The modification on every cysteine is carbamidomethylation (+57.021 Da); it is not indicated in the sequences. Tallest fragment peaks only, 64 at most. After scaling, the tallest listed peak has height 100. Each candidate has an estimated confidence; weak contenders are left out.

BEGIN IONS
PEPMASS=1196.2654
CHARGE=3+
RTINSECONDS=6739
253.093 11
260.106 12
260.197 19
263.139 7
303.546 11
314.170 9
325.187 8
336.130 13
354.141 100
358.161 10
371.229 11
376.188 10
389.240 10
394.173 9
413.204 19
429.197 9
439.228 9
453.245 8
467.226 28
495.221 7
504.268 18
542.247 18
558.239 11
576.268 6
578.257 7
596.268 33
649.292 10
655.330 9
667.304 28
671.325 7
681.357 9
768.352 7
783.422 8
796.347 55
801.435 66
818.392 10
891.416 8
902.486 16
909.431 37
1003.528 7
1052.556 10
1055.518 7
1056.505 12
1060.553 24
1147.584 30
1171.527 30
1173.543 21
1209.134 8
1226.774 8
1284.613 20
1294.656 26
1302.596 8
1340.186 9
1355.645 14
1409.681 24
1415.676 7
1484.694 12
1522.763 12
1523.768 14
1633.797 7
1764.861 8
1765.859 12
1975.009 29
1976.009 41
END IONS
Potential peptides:
#1 THDIEAEIFDLAEKPLNQLDFSGTTPSIDEIK [99%]
Mods: none; Molecular formula: C159H248N38O56; Monoisotopic mass: 3585.7726 Da; Precursor mass error: +0.5 ppm; Bonds covered: 24 of 31; Observed mass: 3585.774 Da; Residues whose order the peaks leave open: T1-D3, P15-L16, N17-Q18, P26-I28, I31-K32
Matched peaks:
y2+	260.197
y3+	389.240
y4+	504.268
y7+	801.435
y8+	902.486
y9+	1003.528
y10+	1060.553
y11+	1147.584
y12+	1294.656
y13+	1409.681
y14+	1522.763
y16+	1764.861
y18+	1975.009
b3+	354.141
b4+	467.226
b5+	596.268
b6+	667.304
b7+	796.347
b8+	909.431
b9+	1056.505
b10+	1171.527
b11+	1284.613
b12+	1355.645
b13+	1484.694
y3-H2O+	371.229
y7-H2O+	783.422
y15-NH3+	1633.797
b3-H2O+	336.130
b5-H2O+	578.257
b6-H2O+	649.292
b8-H2O+	891.416
a4+	439.228
a7+	768.352
int(HD)	253.093
int(IEA)	314.170
int(PLN)	325.187
int(DIE)	358.161
int(IFD)	376.188
int(PSID)	413.204
int(DIEA)	429.197
int(PLNQ)	453.245
int(HDIE)	495.221
int(PSIDE)	542.247
int(PSIDEI)	655.330
int(PLNQLD)	681.357
y14+ isotope	1523.768
y16+ isotope	1765.859
y18+ isotope	1976.009

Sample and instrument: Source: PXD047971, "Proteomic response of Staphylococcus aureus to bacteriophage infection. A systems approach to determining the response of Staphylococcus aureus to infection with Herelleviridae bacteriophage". Source species: Staphylococcus aureus. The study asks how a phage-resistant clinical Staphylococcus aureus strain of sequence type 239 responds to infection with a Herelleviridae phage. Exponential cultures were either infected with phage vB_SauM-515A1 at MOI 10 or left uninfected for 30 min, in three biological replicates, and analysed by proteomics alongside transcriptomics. Digest: trypsin. Instrument used: Q Exactive HF.